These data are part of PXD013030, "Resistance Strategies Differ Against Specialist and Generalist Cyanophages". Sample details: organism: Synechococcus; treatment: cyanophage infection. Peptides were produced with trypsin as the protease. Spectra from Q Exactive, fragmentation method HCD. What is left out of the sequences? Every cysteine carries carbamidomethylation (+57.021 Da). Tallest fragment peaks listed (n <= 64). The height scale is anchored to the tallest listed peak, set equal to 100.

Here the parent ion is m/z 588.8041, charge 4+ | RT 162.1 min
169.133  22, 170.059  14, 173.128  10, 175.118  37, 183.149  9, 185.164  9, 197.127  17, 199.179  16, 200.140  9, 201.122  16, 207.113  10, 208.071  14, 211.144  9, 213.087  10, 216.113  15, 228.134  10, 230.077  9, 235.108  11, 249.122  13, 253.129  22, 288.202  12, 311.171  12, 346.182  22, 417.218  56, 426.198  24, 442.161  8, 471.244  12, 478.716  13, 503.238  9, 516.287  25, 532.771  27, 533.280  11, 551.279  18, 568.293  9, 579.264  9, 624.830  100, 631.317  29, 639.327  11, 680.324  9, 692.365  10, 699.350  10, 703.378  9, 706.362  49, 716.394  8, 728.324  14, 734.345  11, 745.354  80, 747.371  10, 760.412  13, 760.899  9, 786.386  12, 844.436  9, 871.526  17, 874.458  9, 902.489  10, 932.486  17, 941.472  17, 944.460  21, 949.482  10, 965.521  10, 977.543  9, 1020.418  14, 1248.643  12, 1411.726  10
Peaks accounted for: 169.133 [internal-PV-CO], 175.118 [y1], 197.127 [internal-PV], 200.140 [b2], 207.113 [internal-AY-CO], 228.134 [internal-VAG], 230.077 [internal-ND], 235.108 [internal-AY], 311.171 [internal-PVN], 346.182 [y3], 417.218 [y4], 426.198 [internal-PVND], 471.244 [y9^2], 516.287 [y5], 532.771 [b10^2], 624.830 [b12^2], 631.317 [y6], 699.350 [y19^3], 706.362 [b13^2], 728.324 [y7-NH3], 745.354 [y7], 844.436 [y8], 941.472 [y9], 1248.643 [b12], 1411.726 [b13]
ID: KAGLEHGLEELAYPVNDVAGNR
How sure: 0.99
Precursor mass error: +0.1 ppm | Bonds covered: 12 of 21 | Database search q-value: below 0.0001 | Measured neutral mass: 2351.187 Da